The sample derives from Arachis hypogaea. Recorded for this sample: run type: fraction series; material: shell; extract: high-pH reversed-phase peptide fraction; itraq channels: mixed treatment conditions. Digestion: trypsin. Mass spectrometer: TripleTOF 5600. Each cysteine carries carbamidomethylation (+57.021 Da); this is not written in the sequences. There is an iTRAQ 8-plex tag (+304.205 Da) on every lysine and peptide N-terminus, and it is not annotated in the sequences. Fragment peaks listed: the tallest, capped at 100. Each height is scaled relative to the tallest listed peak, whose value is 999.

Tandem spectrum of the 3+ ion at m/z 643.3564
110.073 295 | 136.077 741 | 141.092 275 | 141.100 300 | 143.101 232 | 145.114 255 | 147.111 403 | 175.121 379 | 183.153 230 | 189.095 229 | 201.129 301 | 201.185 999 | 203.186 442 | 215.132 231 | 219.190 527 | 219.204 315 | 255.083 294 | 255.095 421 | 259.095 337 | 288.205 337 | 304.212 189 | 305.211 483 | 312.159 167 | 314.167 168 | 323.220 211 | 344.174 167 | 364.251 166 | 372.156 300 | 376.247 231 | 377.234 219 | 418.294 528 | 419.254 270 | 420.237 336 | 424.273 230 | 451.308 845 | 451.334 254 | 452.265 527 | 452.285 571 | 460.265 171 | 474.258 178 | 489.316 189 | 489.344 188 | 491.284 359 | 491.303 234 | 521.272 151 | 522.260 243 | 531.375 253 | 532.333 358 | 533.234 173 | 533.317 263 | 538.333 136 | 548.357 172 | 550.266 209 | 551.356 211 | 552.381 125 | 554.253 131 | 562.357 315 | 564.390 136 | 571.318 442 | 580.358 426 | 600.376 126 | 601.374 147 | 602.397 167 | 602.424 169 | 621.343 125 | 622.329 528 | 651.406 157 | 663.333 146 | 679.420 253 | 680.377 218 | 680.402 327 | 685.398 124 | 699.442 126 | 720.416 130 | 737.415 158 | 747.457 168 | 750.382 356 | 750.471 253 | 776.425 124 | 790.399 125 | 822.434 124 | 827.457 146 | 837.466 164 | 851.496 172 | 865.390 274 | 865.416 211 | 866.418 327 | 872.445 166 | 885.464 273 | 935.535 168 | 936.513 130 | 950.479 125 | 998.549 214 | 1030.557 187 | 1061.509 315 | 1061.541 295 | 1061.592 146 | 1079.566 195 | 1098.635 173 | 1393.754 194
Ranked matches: {"WMQDLTVAVEK": "strong"}
PTMs: only the fixed ones | Formula: C73[13C]14H142N20[15N]2O24S | Mass error: -11.6 ppm | Share of listed intensity explained: 18% | Bonds covered: 9 of 10 | Source protein: Protein SIEVE ELEMENT OCCLUSION B (Ahy_A02g005455, A0A445E770) | Species: Arachis hypogaea | Precursor neutral mass: 1927.047 Da | Residues whose order the peaks leave open: L5-T6
Ions assigned: y1 (451.31) | b2 (622.33) | intact tag (305.21) | y2 (580.36) | b1 (491.28) | y7++ (532.33) | b3 (750.38) | y2-H2O (562.36) | b6-H2O (1061.54) | y4 (750.47) | y3 (679.42) | b4 (865.42) | b6 (1079.57)